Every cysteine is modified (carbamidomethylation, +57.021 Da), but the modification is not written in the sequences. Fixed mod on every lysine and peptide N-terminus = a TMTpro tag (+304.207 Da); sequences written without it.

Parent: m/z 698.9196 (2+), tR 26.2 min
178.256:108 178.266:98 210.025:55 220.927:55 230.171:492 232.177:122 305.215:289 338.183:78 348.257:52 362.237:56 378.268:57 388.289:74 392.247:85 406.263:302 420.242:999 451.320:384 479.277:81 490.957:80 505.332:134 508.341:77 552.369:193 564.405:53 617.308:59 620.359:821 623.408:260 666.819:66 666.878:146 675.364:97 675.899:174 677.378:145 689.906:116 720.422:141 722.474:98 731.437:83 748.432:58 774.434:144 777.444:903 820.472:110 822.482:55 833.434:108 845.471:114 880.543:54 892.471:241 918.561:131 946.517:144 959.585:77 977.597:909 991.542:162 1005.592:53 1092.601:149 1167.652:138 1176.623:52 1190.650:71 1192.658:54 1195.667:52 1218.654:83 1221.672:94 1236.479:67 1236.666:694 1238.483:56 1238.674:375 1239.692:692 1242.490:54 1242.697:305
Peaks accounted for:
305.215 cleaved tag
392.247 a1
420.242 b1
451.320 y1
552.369 y2
623.408 y3
675.364 b4
722.474 y4
774.434 b5
845.471 b6
880.543 y6
946.517 b7
959.585 y7-H2O
977.597 y7
Interpretation: DPGTVATK
Est. probability: 99%
Modifications: only the fixed ones | Formula: C49[13C]14H107N11[15N]4O19 | Bond coverage: 6 of 7 | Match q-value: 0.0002 | Protein: Signal transducing adapter molecule 1 (Stam, P70297) | Protein positions: 163-170 | Measured neutral mass: 1395.825 Da

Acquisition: The sample is from Mus musculus. The sample: material: heart. Proteins were cut into peptides with trypsin. Fragmentation: HCD; instrument: Orbitrap Fusion Lumos.